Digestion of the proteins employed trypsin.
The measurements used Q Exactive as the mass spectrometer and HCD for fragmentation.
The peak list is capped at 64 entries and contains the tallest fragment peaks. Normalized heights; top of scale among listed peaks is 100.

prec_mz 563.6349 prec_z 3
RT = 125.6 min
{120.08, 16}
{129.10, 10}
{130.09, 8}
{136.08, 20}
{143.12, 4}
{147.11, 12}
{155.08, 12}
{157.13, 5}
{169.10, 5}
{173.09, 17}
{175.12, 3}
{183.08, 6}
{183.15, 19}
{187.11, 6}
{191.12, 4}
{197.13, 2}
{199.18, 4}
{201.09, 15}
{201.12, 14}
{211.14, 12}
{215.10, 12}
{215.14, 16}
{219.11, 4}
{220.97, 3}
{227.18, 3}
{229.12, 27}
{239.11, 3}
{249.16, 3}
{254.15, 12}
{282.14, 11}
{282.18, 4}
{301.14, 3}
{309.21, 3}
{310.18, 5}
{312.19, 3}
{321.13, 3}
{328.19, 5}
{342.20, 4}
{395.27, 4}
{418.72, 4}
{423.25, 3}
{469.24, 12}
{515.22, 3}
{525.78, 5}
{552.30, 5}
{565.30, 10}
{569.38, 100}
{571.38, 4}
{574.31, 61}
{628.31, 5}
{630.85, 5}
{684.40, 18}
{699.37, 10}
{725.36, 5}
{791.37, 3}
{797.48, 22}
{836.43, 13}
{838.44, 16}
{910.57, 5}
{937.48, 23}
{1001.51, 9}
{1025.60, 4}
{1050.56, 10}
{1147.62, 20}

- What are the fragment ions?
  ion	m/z
F immonium	120.08
y1-H2O+	129.10
y1-NH3+	130.09
Y immonium	136.08
y1+	147.11
a2+	173.09
b2-H2O+	183.08
int(LP-CO)	183.15
int(LT-H2O)	197.13
b2+	201.09
int(VE-CO)	201.12
int(LP)	211.14
int(LT)	215.14
int(VE)	229.12
int(TH)	239.11
b3-H2O+	282.14
y2+	310.18
int(PLT)	312.19
y6++	418.72
y7++	469.24
int(THFE)	515.22
y8++	525.78
y4+	552.30
y9-H2O++	565.30
y9++	574.31
y10++	630.85
y5+	699.37
int(PLTHFE)	725.36
y6+	836.43
y7+	937.48
y8+	1050.56
y9+	1147.62

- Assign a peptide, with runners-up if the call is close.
  EAVELPLTHFELYK [99%]

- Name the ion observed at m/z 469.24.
  Ion y7++ is the peak at m/z 469.24: the last 7 residues (THFELYK), charge 2+.

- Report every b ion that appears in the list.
  b2.

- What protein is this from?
  26S proteasome regulatory subunit 6B (PSMC4, P43686), residues 179 to 192.